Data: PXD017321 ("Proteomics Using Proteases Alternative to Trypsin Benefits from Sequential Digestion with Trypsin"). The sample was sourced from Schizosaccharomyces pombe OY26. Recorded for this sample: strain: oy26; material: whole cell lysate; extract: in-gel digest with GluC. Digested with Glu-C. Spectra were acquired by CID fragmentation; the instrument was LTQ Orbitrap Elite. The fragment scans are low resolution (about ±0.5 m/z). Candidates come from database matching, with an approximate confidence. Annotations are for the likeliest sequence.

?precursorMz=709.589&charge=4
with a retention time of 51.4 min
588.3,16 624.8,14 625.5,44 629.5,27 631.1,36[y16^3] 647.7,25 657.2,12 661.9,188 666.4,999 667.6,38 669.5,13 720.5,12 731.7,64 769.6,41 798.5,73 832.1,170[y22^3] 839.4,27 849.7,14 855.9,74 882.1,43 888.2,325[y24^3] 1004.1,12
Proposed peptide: SSPATSISVDEPQKDSKDDSEKVEKE
Certainty: fairly confident, 90%
Modifications: none | Matched intensity: 23% | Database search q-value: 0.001 | Taxon: Schizosaccharomyces pombe